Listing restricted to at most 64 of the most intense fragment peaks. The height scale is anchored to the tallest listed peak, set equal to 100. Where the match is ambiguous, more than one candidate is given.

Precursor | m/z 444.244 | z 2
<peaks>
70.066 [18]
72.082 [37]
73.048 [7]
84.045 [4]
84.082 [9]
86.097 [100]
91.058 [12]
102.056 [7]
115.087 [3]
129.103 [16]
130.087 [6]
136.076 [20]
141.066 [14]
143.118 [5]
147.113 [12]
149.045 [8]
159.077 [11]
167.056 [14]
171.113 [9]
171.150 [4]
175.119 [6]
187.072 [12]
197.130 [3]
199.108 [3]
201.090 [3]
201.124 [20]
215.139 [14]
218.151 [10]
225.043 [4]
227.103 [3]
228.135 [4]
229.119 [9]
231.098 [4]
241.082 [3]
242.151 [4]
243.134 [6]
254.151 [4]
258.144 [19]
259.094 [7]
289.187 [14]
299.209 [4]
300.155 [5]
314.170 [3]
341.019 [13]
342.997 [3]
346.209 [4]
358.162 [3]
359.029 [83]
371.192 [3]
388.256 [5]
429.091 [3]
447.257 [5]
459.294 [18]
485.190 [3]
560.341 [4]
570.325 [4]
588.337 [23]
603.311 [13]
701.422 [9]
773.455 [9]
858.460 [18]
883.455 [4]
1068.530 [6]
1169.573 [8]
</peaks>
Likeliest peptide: ADIEAVAAK
Match probability: 99%
Matched intensity: 46%
Bonds covered: 7 of 8
Fragment annotation: imm. L/I at 86.10; imm. V at 72.08; y(6) at 588.34; y(2)-NH3 at 201.12; y(5) at 459.29; y(1)-H2O at 129.10; y(3) at 289.19; y(1) at 147.11; b(2) at 187.07; a(2) at 159.08; y(2) at 218.15; y(7) at 701.42; imm. K-NH3 at 84.08; imm. E at 102.06; y(1)-NH3 at 130.09; b(3) at 300.16; y(4) at 388.26; imm. E-H2O at 84.05; y(6)-H2O at 570.33; internal AVA at 242.15; internal IEA at 314.17; internal EAVA at 371.19; internal DIE at 358.16

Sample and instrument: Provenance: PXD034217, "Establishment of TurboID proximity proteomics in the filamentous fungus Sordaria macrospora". Sample: Sordaria macrospora. Recorded for this sample: material: mycelium; medium: Sordaria Westergaard's medium with 50 nM biotin and 40 mg/L arginine; time: 4 days growth; treatment: biotin boost 10 µM, 30 min; extract: biotin affinity purification (Strep-Tactin). Cleaved with trypsin. Measurements were performed with Q Exactive HF as the instrument. The software merged each recognised isotope cluster into one peak at charge 1.